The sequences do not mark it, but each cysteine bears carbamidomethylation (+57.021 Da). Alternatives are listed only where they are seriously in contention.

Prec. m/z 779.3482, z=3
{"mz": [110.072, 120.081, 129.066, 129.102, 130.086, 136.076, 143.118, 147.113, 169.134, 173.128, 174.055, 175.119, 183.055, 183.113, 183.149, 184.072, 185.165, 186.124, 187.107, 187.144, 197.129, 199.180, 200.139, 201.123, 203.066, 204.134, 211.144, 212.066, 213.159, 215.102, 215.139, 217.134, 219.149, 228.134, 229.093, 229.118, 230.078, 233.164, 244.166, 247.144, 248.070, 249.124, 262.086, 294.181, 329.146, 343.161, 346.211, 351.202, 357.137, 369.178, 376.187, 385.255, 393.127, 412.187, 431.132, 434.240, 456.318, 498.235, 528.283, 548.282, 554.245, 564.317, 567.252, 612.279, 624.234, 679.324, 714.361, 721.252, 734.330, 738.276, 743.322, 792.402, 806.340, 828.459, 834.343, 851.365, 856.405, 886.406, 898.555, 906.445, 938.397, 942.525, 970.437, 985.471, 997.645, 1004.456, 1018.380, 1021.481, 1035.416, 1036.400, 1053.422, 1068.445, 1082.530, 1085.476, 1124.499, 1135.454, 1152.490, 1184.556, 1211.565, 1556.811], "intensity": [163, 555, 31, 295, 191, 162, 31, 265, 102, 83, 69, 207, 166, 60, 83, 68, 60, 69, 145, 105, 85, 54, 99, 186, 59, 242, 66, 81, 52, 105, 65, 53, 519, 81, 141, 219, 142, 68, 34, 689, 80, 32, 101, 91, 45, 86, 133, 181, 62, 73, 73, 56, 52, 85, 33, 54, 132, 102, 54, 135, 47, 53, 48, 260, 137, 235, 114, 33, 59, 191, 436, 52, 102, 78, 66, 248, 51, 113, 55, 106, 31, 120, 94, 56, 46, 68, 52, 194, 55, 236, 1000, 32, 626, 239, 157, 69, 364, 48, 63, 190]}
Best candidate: NNEEHNISDVVDNLMNM[Oxidation]FGK (99%)
Mass error: +0.8 ppm
Bonds covered: 15 of 19
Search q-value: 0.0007
From protein: Uncharacterized protein LOC118276465 isoform X1 (LOC118276465, A0A9R0DF23)
Protein's organism: Spodoptera frugiperda
Order not fixed by the main ion series: E3-H5, D12-N13
Matched peaks: Imm-H (110.072); Imm-F (120.081); y1-H2O (129.102); y1-NH3 (130.086); y1 (147.113); int IS-CO (173.128); int IS-H2O (183.113); y2-H2O (186.124); y2-NH3 (187.107); int NI-CO (200.139); int IS (201.123); int SD (203.066); y2 (204.134); b2-NH3 (212.066); int DV (215.102); int NI (228.134); b2 (229.093); int DN (230.078); int NM[Oxidation] (262.086); int VDN (329.146); int DNL (343.161); y3 (351.202); int MNM[Oxidation] (393.127); y4-CH4SO (434.240); y4 (498.235); y5-CH4SO (548.282); y5 (612.279); b5 (624.234); y6-CH4SO (679.324); b6-NH3 (721.252); y13-H2O++ (734.330); b6 (738.276); y6 (743.322); y7-CH4SO (792.402); b7-NH3 (834.343); b7 (851.365); y7 (856.405); y8-CH4SO (906.445); b8 (938.397); y9-CH4SO (1021.481); b9-H2O (1035.416); b9-NH3 (1036.400); b9 (1053.422); y9-NH3 (1068.445); y9 (1085.476); a10 (1124.499); b10-NH3 (1135.454); b10 (1152.490)

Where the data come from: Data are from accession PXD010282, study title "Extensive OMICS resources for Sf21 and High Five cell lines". Organisms in this study: Spodoptera frugiperda and Trichoplusia ni. Experimental condition: strain: Sf21; material: cells; extract: tryptic peptides, high pH reversed-phase prefractionated; method: MaxQuant Andromeda peak list, HCD FTMS. Cleaved with trypsin. Where isotope peaks gave a fragment's charge, it was converted to its singly charged m/z.